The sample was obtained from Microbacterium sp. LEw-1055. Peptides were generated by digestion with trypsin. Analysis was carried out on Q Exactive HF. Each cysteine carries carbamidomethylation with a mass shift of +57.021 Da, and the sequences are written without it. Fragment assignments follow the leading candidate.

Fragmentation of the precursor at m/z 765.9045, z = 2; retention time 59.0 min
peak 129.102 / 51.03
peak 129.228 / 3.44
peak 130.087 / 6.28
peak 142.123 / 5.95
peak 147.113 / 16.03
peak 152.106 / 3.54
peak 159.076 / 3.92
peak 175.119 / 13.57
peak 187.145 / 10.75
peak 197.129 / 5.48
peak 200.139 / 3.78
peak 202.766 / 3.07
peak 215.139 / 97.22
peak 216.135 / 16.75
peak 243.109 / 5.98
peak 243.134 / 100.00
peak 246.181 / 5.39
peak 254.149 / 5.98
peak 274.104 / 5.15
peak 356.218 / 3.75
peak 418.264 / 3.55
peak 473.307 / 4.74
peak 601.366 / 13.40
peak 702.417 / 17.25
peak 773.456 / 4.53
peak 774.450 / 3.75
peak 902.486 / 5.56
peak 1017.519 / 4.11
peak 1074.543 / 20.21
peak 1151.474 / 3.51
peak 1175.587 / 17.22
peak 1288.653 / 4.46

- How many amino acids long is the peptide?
  It has 15 residues.

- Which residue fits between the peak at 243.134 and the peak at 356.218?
  It works out to 113.084, which fits leucine or isoleucine (L/I) (residue mass 113.084).

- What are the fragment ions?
  - 129.102: y1-H2O+
- 130.087: y1-NH3+
- 147.113: y1+
- 159.076: int(TG)
- 215.139: a2+
- 243.109: int(GAN)
- 243.134: b2+
- 246.181: y2+
- 274.104: int(TGD)
- 356.218: b3+
- 473.307: y4+
- 601.366: y6+
- 702.417: y7+
- 773.456: y8+
- 902.486: y9+
- 1017.519: y10+
- 1074.543: y11+
- 1175.587: y12+

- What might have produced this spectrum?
  LELTGDEATGANIVK (0.99)

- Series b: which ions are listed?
  b2 and b3.

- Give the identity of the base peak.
  The m/z 243.134 peak is b2+, meaning the first 2 residues (LE), charge 1+.

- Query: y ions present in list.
  y1, y2, y4, y6, y7, y8, y9, y10, y11 and y12.